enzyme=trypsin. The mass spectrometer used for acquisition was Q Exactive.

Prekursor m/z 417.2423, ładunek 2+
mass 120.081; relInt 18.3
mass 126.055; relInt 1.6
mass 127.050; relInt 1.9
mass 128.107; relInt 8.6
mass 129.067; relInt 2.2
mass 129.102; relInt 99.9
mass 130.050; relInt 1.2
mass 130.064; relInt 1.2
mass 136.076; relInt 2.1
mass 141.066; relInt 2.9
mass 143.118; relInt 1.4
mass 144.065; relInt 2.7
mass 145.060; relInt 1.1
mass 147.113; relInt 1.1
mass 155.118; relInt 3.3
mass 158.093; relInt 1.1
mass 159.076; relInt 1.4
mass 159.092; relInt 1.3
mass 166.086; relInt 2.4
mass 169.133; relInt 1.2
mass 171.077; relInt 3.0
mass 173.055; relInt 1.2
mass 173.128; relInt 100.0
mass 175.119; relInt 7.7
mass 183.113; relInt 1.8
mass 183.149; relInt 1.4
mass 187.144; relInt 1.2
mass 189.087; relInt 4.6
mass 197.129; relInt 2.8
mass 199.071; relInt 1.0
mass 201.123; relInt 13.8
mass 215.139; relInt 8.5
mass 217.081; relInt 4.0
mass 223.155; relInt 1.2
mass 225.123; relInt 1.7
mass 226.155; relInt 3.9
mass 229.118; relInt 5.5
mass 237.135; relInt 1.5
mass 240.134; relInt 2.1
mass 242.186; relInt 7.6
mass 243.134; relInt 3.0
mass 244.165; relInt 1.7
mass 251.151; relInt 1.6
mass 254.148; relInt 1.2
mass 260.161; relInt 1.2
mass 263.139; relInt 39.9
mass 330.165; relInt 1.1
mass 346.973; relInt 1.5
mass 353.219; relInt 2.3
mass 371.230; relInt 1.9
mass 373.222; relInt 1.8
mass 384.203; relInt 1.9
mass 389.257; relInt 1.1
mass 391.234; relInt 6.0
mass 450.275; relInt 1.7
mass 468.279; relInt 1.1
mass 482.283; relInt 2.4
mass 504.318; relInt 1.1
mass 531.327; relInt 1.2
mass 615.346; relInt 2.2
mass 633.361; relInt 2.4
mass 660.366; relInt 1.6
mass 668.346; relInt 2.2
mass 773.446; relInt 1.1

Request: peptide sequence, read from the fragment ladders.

Precursor: m/z 417.2423; charge: 2+; neutral mass: 832.470 Da.

y ions, from the C-terminus, starting at water plus a proton (19.018):
y1 166.086: +147.068 = F
y2 263.139: +97.053 = P
y3 391.234: +128.095 = K
y4 504.318: +113.084 = L/I
y5 633.361: +129.043 = E
How far from the last y ion to MH+? 200.12 = possibly L/I + S, or T + V (order not shown)

b series (read from the N-terminus; start 1.007, a proton):
b2 201.123: +200.116 = possibly L/I + S, or T + V (order not shown)
b3 330.165: +129.042 = E

Putting the steps together: [200.116]ELKPF. This is not a full sequence. Mass does not tell L from I, so L stands for either.

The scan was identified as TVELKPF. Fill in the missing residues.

TV weighs 200.116, for the gap of 200.116.
The peptide's calculated mass is 832.469 Da.

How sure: 95%
Matched peaks: immonium F at 120.081, y1 at 166.086, a2 at 173.128, b2-H2O at 183.113, b2 at 201.123, int(EL-CO) at 215.139, int(EL-H2O) at 225.123, int(KP) at 226.155, int(VE) at 229.118, int(LK) at 242.186, int(EL) at 243.134, y2 at 263.139, b3 at 330.165, int(ELK-H2O) at 353.219, int(ELK) at 371.230, y3-H2O at 373.222, y3 at 391.234, int(ELKP) at 468.279, y4 at 504.318, y5-H2O at 615.346, y5 at 633.361